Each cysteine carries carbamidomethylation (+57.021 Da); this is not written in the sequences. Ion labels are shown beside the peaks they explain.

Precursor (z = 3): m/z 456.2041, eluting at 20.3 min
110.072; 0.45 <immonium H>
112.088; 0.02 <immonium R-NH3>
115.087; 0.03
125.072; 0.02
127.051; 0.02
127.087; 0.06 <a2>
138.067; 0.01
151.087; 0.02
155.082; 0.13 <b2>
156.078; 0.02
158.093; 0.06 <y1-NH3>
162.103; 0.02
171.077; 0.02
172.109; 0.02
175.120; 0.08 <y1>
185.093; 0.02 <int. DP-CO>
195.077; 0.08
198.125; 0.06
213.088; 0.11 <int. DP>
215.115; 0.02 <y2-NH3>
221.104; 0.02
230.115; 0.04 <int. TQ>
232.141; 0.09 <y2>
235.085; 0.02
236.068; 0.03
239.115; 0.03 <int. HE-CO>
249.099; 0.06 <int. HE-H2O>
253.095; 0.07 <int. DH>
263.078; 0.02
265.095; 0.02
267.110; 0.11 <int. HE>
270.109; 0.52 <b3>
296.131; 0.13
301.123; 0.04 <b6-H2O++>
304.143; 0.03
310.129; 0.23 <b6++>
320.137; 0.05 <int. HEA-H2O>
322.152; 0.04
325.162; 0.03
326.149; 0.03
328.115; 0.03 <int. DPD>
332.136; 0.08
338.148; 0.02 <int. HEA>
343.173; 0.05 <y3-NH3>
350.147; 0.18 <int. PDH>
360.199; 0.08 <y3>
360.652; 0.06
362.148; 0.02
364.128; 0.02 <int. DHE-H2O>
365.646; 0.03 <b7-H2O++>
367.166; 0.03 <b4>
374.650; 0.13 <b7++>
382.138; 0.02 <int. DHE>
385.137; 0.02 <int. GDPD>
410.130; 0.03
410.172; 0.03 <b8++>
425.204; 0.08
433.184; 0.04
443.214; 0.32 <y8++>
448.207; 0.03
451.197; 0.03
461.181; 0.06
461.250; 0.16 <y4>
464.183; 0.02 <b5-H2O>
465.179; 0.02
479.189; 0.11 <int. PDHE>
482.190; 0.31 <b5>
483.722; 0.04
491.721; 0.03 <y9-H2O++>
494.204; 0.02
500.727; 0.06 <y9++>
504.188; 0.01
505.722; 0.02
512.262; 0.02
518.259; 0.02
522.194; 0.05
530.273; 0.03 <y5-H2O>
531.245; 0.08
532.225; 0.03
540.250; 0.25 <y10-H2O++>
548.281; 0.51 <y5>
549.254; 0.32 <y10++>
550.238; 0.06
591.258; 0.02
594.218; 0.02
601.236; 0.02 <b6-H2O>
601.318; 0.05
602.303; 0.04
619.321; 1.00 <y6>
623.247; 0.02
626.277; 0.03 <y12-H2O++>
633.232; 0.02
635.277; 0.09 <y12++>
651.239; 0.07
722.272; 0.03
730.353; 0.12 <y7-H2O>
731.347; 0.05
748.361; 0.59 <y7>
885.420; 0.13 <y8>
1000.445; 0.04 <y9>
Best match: PGDPDHEASTQGR (0.99)
Intensity explained: 80%
Bonds covered: 12 of 12
Protein match: Opioid growth factor receptor (OGFR, Q9NZT2)
Location: 316-328
Organism: Homo sapiens
Observed mass: 1365.590 Da
Residues the ladder does not order: none

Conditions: Sample: Homo sapiens. Fragmentation | HCD.